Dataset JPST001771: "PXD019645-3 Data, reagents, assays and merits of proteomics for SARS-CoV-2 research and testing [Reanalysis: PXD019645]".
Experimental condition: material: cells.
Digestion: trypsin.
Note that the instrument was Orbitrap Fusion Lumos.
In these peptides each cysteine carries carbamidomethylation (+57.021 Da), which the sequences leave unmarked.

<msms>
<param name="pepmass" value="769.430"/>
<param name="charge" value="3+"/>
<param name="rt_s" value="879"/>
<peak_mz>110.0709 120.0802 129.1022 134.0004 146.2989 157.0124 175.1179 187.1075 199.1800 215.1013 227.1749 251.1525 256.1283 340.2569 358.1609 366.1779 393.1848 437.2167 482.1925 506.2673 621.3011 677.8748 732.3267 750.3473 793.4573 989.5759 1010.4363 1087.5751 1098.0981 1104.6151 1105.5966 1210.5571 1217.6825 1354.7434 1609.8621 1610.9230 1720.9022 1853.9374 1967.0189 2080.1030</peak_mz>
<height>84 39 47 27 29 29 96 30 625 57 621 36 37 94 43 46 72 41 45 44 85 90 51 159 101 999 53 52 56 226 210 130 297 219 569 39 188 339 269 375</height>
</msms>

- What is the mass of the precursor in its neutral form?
  Applying (m/z − 1.00728) × 3 yields 2305.268 Da.

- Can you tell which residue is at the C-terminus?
  R = arginine.

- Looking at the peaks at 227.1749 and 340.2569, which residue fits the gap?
  gap=113.0820; residue=leucine or isoleucine (L/I); residue mass=113.0841

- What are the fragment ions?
  y1 175.1179, y6 793.4573, y8 989.5759, y9 1104.6151, y10 1217.6825, y11 1354.7434, y11^2 677.8748, y14 1609.8621, y16 1853.9374, y17 1967.0189, y18 2080.1030, b2 227.1749, b3 340.2569, y9-NH3 1087.5751, y15-H2O 1720.9022, a2 199.1800, PSA internal 256.1283, LDE internal 358.1609, HLD internal 366.1779, PSAH internal 393.1848, AHLD internal 437.2167, PSAHL internal 506.2673, PSAHLD internal 621.3011, imm(H) 110.0709

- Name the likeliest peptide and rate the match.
  ILLLDEPSAHLDPVTYQIIR
Confidence: 99%
Competing matches: none found

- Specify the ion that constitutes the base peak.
  The peak at m/z 989.5759 comes from y8, that is, the last 8 residues (PVTYQIIR), charge 1+.

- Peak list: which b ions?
  b2 and b3.

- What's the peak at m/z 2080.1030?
  m/z 2080.1030 is due to y18, that is, the last 18 residues (LLDEPSAHLDPVTYQIIR), charge 1+.

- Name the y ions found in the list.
  y1, y6, y8, y9, y10, y11, y14, y16, y17 and y18.